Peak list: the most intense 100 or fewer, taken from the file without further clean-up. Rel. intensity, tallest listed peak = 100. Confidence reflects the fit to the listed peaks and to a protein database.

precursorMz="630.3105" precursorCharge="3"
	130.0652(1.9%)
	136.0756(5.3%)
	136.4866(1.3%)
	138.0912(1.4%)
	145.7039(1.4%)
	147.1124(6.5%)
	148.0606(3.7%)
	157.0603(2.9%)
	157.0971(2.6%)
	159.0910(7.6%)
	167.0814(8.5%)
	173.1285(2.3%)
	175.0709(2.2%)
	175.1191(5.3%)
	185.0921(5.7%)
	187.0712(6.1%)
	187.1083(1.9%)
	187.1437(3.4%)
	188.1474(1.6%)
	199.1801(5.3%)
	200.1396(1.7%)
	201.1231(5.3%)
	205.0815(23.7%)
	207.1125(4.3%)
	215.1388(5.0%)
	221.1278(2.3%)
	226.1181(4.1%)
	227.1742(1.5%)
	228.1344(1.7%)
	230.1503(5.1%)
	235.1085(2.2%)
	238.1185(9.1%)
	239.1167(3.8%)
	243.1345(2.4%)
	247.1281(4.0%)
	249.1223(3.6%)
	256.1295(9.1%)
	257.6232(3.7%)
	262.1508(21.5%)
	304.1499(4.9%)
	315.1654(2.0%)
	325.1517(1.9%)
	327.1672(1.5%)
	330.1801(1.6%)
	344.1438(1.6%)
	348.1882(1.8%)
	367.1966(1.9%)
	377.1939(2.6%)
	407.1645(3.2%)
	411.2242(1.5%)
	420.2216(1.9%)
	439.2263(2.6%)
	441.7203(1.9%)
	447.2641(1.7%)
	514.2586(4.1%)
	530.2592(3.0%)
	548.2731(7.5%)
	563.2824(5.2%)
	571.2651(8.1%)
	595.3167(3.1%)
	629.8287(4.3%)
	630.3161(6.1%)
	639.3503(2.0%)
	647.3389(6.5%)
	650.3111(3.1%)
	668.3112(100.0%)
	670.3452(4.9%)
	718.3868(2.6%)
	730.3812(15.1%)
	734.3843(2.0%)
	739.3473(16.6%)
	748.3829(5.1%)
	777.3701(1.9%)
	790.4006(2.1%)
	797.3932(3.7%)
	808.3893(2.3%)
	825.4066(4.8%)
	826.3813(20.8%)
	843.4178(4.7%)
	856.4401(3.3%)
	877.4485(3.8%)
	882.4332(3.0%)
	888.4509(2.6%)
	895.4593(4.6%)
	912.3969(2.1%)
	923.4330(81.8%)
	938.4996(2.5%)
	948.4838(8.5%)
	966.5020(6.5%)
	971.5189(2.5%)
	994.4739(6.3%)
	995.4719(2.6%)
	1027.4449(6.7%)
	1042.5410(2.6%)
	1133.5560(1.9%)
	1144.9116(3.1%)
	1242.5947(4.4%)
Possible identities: {"[Formyl]-IDKYVTFAPSAPGHDSR": 0.85, "something else": 0.15}
Molecular formula: C84H125N23O27 | Bond coverage: 12 of 16 | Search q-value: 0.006
Assigned peaks: 136.08 (Imm-Y) | 157.10 (PS-CO internal) | 167.08 (PS-H2O internal) | 173.13 (VT-CO internal) | 175.12 (y1) | 185.09 (PS internal) | 201.12 (VT internal) | 221.13 (TF-CO internal) | 226.12 (APG internal) | 238.12 (APS-H2O internal) | 249.12 (TF internal) | 256.13 (APS internal) | 257.62 (y4++) | 262.15 (y2) | 315.17 (b5-H2O++) | 327.17 (APSA internal) | 367.20 (b3-H2O) | 439.23 (b7-H2O++) | 530.26 (b4-H2O) | 548.27 (b4) | 571.27 (y5) | 630.32 (precursor+++) | 647.34 (b5) | 650.31 (y6-H2O) | 668.31 (y6) | 730.38 (b6-H2O) | 739.35 (y7) | 748.38 (b6) | 808.39 (y15-NH3++) | 826.38 (y8) | 877.45 (b7-H2O) | 895.46 (b7) | 923.43 (y9) | 938.50 (a8) | 948.48 (b8-H2O) | 966.50 (b8) | 994.47 (y10) | 995.47 (y10 isotope) | 1133.56 (b10-NH3) | 1242.59 (y12)

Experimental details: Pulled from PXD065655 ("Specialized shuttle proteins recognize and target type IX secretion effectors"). The sample was taken from Flavobacterium johnsoniae. Conditions of this sample: strain: CJ1827 (streptomycin-resistant derivative of ATCC 17061); material: cell lysate; medium: Casitone Yeast Extract (CYE); extract: anti-GFP co-immunoprecipitation after DSSO cross-linking. Digestion enzyme: trypsin. Measurements were performed with Q Exactive Plus as the instrument. These are deconvoluted peaks, so an ion of higher charge, the precursor included, can appear at its 1+ m/z.